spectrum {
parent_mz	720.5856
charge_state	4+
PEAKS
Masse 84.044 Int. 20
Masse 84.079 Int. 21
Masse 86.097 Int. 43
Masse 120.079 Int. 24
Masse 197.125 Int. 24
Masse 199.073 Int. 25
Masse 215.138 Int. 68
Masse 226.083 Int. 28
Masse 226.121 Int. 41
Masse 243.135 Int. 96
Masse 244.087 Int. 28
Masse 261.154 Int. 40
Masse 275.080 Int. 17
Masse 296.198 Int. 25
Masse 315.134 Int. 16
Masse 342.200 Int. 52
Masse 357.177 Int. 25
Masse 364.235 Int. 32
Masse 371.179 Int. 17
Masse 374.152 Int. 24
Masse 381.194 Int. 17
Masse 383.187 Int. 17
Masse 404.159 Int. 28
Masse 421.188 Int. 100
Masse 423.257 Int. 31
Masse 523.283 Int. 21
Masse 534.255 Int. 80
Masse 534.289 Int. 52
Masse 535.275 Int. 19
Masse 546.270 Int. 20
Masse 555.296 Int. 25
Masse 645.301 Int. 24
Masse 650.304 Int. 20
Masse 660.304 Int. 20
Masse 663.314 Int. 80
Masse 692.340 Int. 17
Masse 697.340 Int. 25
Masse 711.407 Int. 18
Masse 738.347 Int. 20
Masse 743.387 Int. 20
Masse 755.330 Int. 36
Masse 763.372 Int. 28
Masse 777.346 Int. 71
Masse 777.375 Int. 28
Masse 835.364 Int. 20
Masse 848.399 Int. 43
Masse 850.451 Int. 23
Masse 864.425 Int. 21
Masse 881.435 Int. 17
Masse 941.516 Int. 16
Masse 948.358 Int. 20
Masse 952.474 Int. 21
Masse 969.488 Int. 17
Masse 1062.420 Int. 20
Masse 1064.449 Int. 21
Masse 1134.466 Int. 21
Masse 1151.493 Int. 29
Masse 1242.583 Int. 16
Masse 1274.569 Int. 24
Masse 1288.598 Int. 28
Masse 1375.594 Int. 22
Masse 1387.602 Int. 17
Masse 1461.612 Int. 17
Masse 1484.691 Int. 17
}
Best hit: ELVVNC[+57.0215]C[+57.0215]TEFIHLISSEANEIC[+57.0215]NK
Match confidence: 90%
Modifications: carbamidomethylation on C6, carbamidomethylation on C7 and carbamidomethylation on C22; Precursor error: -5.8 ppm; Backbone bonds with an ion: 10 of 23; Taxon: Homo sapiens; Residues the ladder does not order: E1-L2, V4-T8, E9-I14, S16-E17, E20-I21, N23-K24
Identified fragments:
| m/z | ion |
|---|---|
| 84.04 | immonium E-H2O |
| 84.08 | immonium K-NH3 |
| 86.10 | immonium L/I |
| 120.08 | immonium F |
| 215.14 | a2 |
| 243.14 | b2 |
| 261.15 | y2 |
| 275.08 | int NC[+57.0215] |
| 342.20 | b3 |
| 357.18 | int NEI |
| 364.24 | int IHL |
| 404.16 | y3-NH3 |
| 421.19 | y3 |
| 423.26 | b4-H2O |
| 645.30 | y5-H2O |
| 663.31 | y5 |
| 697.34 | b6-H2O |
| 777.35 | y6 |
| 848.40 | y7 |
| 952.47 | y16^2+ |
| 1064.45 | y9 |
| 1134.47 | y10-NH3 |
| 1151.49 | y10 |
| 1484.69 | b12-H2O |

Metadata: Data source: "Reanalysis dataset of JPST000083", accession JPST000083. The sample was obtained from Homo sapiens. Recorded for this sample: strain: 414C2 induced pluripotent stem cell line; material: cells. The peptides result from digestion with trypsin. Data acquired on TripleTOF 5600.